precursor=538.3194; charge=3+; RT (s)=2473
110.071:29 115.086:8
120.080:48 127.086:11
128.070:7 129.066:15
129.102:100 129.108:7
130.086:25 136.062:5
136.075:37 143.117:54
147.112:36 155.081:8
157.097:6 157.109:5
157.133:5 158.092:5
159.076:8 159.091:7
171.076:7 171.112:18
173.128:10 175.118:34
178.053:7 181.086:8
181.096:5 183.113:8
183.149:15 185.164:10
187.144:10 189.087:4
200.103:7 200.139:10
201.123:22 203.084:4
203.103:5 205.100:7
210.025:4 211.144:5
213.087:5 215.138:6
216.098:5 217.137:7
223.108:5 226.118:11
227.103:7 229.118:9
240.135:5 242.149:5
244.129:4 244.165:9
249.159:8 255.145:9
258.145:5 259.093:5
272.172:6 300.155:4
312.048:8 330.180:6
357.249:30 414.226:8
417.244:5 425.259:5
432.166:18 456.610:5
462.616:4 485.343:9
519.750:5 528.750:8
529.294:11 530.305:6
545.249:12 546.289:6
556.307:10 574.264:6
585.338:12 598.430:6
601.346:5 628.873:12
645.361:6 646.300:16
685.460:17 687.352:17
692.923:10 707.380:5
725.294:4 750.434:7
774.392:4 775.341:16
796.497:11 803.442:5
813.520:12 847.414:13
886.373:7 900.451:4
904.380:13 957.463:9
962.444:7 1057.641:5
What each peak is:
mz,ion
147.112,y1+ +K
357.249,y3+ +PI
485.343,y4+ +K
598.430,y5+ +L
685.460,y6+ +S
813.520,y7+ +Q
1057.641,y9+ +ML
628.873,y12++ +GAA
692.923,y13++ +K
750.434,y14++ +D
229.118,b2+ +ID
556.307,b6+
687.352,b7+ +M
129.102,y1-H2O+
130.086,y1-NH3+
796.497,y7-NH3+
201.123,a2+
200.103,int. GAA
Candidates, best first:
1. IDKGAAMLQSLKPIK (confidence 99%)
PTMs: none; Monoisotopic mass: 1611.9382 Da; Precursor mass error: -1.1 ppm; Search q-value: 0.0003; Protein: BnaAnng05720D protein (BnaAnng05720D, A0A078HPD4); Species: Brassica napus; Precursor neutral mass: 1611.936 Da; Specificity: one end was not made by the enzyme

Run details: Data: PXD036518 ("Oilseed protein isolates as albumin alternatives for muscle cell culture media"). The peptides come from proteins digested with trypsin. Instrument used: Orbitrap Exploris 480. Fragmentation used: HCD.